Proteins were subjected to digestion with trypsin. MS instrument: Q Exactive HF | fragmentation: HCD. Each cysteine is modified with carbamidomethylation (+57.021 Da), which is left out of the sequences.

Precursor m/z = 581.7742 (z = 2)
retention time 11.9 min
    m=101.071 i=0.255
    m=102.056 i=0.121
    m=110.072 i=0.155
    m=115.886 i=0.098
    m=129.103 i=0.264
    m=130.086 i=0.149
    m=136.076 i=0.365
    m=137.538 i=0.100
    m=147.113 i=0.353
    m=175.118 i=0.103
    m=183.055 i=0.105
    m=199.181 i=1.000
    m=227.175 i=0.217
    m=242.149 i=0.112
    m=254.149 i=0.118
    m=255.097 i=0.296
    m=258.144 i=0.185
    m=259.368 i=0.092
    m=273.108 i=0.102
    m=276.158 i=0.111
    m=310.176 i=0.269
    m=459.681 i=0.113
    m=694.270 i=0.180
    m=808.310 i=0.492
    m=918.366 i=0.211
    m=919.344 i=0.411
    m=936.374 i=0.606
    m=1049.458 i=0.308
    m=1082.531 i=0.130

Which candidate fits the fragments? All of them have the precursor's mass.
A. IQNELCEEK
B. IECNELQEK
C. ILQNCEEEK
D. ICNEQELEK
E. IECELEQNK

Result: C, ILQNCEEEK. Counting the matched b and y ions gives 4 for A, 3 for B, 7 for C, 3 for D and 2 for E.

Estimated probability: 0.99
Fragment assignments: 147.113 (y_1); 276.158 (y_2); 694.270 (y_5); 808.310 (y_6); 936.374 (y_7); 1049.458 (y_8); 227.175 (b_2); 129.103 (y_1-H2O); 130.086 (y_1-NH3); 258.144 (y_2-H2O); 918.366 (y_7-H2O); 919.344 (y_7-NH3); 459.681 (y_7-H2O(2+)); 199.181 (a_2); 242.149 (int(LQ)); 101.071 (Imm-Q); 102.056 (Imm-E)